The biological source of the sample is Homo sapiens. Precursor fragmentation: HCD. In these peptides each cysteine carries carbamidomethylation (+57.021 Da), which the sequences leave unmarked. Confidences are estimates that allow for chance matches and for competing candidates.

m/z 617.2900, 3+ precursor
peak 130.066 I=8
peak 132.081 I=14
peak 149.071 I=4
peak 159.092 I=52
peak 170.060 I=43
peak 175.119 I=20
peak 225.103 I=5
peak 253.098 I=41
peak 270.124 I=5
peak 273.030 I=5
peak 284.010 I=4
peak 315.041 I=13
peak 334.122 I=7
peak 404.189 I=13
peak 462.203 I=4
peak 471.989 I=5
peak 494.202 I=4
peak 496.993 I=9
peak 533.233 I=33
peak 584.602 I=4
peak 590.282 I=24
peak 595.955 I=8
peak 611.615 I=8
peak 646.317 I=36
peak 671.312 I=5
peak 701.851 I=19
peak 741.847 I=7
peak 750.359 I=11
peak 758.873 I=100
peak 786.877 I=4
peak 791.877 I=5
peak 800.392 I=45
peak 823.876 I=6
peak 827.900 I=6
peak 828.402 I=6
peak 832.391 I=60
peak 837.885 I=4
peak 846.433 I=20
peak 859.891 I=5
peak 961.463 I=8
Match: WM(ox)NGDRIDSLLENDR (99%)
PTMs: oxidation on M2
Precursor mass error: +3.1 ppm
Intensity explained: 67%
Backbone bonds with an ion: 9 of 14
From protein: Clusterin (CLU, P10909)
Location: 153-167
Order not shown by the fragments: G4-I7, S9-L10, N13-D14
Peak labels: y1 = 175.119, y3 = 404.189, y4 = 533.233, y5 = 646.317, y7 = 846.433, y8 = 961.463, y12 2+ = 701.851, y13 2+ = 758.873, y14 2+ = 832.391, b2 = 334.122, y13-NH3 2+ = 750.359, y14-CH4SO 2+ = 800.392, y14-NH3 2+ = 823.876, b2-CH4SO = 270.124, b8-NH3 2+ = 494.202, parent-CH4SO 3+ = 595.955, parent-NH3 3+ = 611.615, immonium W = 159.092